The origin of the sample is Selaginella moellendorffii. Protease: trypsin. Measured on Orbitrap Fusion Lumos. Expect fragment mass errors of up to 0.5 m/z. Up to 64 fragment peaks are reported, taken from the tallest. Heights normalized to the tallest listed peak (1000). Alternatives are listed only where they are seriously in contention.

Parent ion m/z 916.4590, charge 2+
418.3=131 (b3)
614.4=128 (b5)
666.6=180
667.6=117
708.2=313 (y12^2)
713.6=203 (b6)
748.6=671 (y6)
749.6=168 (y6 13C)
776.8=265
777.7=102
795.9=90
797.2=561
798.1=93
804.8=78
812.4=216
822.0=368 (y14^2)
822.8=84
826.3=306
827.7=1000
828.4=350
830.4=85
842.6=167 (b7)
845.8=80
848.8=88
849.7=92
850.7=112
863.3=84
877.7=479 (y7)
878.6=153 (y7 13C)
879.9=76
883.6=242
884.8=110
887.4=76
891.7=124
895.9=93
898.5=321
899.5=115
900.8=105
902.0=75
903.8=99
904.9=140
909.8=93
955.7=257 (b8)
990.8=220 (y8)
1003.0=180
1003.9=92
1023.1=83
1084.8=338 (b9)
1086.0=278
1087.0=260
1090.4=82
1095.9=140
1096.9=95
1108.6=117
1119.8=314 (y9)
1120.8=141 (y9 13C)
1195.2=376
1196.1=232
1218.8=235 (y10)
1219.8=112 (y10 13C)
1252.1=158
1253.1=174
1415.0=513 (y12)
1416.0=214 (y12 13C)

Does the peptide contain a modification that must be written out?
The answer is yes: acetylation on the N-terminus and oxidation on M1.

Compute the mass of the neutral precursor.
From (m/z − 1.00728) × 2 we get 1830.903 Da.

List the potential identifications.
(ac)-M(ox)DLPVVELEPYLEAR (prob. 99%)

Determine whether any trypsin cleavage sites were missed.
No, none.

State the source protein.
Isopenicillin N synthase-like Fe(2+) 2OG dioxygenase domain-containing protein (SELMODRAFT_165027, D8QSE2), residues 1 to 15 (other genes whose proteins hold it: 1).